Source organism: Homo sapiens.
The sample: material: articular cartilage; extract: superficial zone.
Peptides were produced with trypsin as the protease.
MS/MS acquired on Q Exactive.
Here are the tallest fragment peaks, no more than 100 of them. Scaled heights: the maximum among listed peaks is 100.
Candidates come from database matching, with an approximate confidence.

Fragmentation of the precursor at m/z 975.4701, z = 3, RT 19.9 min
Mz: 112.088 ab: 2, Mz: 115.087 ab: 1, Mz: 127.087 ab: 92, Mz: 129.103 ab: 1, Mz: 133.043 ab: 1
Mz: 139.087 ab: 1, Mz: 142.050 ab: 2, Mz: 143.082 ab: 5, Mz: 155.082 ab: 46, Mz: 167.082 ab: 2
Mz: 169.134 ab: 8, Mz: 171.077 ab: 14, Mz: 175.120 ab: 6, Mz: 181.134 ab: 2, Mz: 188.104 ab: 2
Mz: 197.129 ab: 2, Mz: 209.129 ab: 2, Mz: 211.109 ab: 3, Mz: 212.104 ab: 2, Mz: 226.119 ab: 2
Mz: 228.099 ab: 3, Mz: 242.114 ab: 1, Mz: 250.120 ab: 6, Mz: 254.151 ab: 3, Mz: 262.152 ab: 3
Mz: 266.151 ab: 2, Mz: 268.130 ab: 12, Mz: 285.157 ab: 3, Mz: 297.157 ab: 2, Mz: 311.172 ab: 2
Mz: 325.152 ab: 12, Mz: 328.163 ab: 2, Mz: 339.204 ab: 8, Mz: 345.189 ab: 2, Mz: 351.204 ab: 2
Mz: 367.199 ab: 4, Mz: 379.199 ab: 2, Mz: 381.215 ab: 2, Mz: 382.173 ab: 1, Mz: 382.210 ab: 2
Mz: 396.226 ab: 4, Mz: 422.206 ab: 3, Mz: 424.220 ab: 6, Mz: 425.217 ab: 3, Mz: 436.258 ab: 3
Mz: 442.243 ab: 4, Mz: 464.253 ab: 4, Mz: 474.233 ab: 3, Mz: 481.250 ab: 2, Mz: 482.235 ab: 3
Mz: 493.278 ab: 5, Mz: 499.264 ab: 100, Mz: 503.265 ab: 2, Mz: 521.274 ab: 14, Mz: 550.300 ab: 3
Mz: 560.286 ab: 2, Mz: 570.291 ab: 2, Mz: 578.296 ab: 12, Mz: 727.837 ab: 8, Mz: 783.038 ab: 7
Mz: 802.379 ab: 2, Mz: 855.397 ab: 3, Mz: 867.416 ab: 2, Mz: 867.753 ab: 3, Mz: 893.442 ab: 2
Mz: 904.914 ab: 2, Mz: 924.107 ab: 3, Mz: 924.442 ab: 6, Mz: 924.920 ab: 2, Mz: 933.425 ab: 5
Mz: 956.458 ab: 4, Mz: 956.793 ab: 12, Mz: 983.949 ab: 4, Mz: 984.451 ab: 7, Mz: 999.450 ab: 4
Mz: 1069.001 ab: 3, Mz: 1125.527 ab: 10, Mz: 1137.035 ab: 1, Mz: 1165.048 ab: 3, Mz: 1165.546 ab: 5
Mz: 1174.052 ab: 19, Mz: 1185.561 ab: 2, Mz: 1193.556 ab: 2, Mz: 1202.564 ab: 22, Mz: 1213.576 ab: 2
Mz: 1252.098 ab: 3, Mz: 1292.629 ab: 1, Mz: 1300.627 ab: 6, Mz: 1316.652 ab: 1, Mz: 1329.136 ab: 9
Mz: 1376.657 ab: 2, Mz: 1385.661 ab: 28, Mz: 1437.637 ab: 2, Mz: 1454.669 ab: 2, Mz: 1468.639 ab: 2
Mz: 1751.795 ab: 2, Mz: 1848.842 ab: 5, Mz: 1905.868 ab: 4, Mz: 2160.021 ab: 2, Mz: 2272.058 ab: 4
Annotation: {"175.12": "y1", "345.19": "y3", "442.24": "y4", "499.26": "y5", "855.40": "y9", "999.45": "y11", "1454.67": "y15", "727.84": "y15^2", "904.91": "y19^2", "933.43": "y20^2", "983.95": "y21^2", "1069.00": "y23^2", "1125.53": "y24^2", "1174.05": "y25^2", "1202.56": "y26^2", "1252.10": "y27^2", "1300.63": "y28^2", "1329.14": "y29^2", "1385.66": "y30^2", "924.11": "y30^3", "956.46": "y31^3", "155.08": "b2", "268.13": "b3", "325.15": "b4", "422.21": "b5", "521.27": "b6", "578.30": "b7", "1213.58": "b27^2", "328.16": "y3-NH3", "425.22": "y4-NH3", "482.24": "y5-NH3", "1437.64": "y15-NH3", "924.92": "y20-NH3^2", "1165.05": "y25-H2O^2", "1165.55": "y25-NH3^2", "1193.56": "y26-H2O^2", "1376.66": "y30-H2O^2", "250.12": "b3-H2O", "503.27": "b6-H2O", "560.29": "b7-H2O", "127.09": "a2", "297.16": "a4", "493.28": "a6", "550.30": "a7", "143.08": "internal P[+15.9949]G-CO", "169.13": "internal PV-CO", "171.08": "internal P[+15.9949]G", "197.13": "internal PV", "211.11": "internal PP[+15.9949]", "226.12": "internal GPA", "242.11": "internal P[+15.9949]GA", "254.15": "internal GPV", "311.17": "internal GPVG", "351.20": "internal PVGP", "367.20": "internal P[+15.9949]GPV", "381.22": "internal PP[+15.9949]GL", "424.22": "internal P[+15.9949]GPVG", "464.25": "internal PP[+15.9949]GPV", "112.09": "immonium R-NH3", "924.44": "y30^3+i", "956.79": "y31^3+i", "984.45": "y21^2+i"}
Peptide call: GPP[+15.9949]GPVGPP[+15.9949]GLTGPAGEP[+15.9949]GREGSP[+15.9949]GADGPP[+15.9949]GR - favoured, 75%; something unlisted - outside chance, 25%
Measured neutral mass: 2923.388 Da